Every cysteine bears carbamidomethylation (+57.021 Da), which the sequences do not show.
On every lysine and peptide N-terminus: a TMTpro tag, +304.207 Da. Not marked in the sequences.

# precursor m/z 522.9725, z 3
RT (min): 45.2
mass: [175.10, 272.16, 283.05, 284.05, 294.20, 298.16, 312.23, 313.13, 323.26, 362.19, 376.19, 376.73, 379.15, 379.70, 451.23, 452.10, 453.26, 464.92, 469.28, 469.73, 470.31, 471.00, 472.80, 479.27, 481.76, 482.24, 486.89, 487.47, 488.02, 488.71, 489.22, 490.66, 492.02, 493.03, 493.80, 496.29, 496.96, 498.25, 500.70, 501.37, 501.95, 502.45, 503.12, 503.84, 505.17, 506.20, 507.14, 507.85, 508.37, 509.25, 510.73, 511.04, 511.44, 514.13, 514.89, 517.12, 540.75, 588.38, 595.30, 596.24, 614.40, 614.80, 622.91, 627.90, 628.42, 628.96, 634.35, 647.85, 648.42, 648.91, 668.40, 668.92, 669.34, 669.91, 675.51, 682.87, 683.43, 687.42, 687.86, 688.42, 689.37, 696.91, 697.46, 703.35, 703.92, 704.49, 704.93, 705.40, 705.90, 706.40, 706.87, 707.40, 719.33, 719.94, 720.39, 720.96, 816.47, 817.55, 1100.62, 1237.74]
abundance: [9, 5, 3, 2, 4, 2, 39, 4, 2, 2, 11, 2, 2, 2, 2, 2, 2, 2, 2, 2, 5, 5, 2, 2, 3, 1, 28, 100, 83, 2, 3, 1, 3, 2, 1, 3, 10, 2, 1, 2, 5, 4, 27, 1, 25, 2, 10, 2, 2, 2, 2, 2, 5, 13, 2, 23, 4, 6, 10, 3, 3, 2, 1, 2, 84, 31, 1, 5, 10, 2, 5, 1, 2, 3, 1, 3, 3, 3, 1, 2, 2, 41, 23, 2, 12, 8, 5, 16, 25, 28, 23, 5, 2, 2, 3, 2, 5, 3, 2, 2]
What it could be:
- AIVVERPGEHR [confident, 99%]
Chemical formula: C62[13C]7H116N20[15N]2O19; Calculated mass: 1565.8963 Da; Intensity explained: 30%; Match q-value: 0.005; Source protein: 2-deoxy-scyllo-inosamine dehydrogenase (KY5_6806c, A0A291QK23); Species: Streptomyces formicae; Observed mass: 1565.896 Da
Peaks accounted for: 175.10 = y1; 312.23 = y2; 595.30 = y5; 298.16 = y5²⁺; 588.38 = b3; 687.42 = b4; 816.47 = b5; 486.89 = b6²⁺; 628.42 = b9²⁺; 696.91 = b10²⁺; 376.19 = b1 or y6²⁺; 517.12 = precursor-H2O³⁺; 817.55 = b5 isotope

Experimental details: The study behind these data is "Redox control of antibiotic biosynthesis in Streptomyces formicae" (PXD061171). In terms of species, the sample is from Streptomyces formicae. Recorded for this sample: material: whole-cell biomass; medium: SFM agar; time: 5 days growth. Cleaved with trypsin. How were the spectra acquired? On Orbitrap Eclipse, using CID. Fragment tolerance: 0.5 m/z.